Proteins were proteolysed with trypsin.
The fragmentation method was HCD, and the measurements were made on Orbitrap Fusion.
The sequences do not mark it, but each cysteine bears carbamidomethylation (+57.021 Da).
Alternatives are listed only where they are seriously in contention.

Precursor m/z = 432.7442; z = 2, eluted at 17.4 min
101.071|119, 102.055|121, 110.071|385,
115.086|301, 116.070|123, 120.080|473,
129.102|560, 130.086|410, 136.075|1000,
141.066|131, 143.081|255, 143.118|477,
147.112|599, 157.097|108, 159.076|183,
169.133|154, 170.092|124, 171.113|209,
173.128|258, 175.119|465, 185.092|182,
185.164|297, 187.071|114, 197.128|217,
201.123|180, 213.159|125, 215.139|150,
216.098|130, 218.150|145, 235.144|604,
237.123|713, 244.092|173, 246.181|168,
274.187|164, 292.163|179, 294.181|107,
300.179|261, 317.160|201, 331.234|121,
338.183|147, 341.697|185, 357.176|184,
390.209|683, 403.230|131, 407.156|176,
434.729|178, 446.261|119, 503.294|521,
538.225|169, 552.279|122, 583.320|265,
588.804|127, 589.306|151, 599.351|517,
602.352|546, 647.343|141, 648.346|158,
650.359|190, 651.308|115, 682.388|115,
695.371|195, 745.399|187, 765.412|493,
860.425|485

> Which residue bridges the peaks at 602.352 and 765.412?
The residue mass of tyrosine (Y) is 163.063, which matches the gap of 163.060.

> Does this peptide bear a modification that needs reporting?
No, none.

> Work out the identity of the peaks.
m/z 147.11: y1
m/z 246.18: y2
m/z 602.35: y5
m/z 765.41: y6
m/z 129.10: y1-H2O
m/z 130.09: y1-NH3
m/z 235.14: a2
m/z 357.18: ENI internal
m/z 407.16: YEN internal
m/z 102.06: imm(E)
m/z 136.08: imm(Y)

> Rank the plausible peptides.
VYENIVK
ID confidence: highly likely, 95%
Close rivals: none

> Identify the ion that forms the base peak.
It is imm(Y) at m/z 136.075: the immonium ion of tyrosine.